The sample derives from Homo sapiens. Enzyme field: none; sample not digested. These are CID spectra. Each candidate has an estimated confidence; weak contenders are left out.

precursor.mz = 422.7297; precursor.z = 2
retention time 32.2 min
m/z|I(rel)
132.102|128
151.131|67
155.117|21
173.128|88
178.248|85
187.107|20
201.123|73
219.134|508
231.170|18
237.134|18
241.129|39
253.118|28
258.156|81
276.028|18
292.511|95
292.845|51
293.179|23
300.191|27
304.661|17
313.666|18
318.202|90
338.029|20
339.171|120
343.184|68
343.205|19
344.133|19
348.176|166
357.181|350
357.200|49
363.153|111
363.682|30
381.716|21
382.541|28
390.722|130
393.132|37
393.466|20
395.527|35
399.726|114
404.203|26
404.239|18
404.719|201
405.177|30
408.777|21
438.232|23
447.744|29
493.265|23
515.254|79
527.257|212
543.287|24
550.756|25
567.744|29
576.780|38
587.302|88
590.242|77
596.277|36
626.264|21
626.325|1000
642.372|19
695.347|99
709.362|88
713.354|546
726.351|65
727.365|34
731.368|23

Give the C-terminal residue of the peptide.
Leucine or isoleucine (L/I).

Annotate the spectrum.
132.102 = y1, 187.107 = VS internal, 201.123 = y2-H2O, 219.134 = y2, 241.129 = b2-NH3, 258.156 = b2, 300.191 = y3-H2O, 304.661 = b6-H2O(2+), 313.666 = b6(2+), 318.202 = y3, 348.176 = b7-H2O(2+), 357.181 = b7(2+), 527.257 = b5, 587.302 = y6, 626.325 = b6, 695.347 = b7-H2O, 713.354 = b7

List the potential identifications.
TRGPDVSL (0.99)

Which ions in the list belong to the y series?
y1, y2, y3 and y6.

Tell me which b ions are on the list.
b2, b5, b6 and b7.

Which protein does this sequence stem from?
E3 ubiquitin-protein ligase NEURL1B (NEURL1B, A8MQ27), residues 285 to 292.

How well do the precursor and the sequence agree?
The deviation from the calculated m/z of 422.7298 is -0.2 ppm.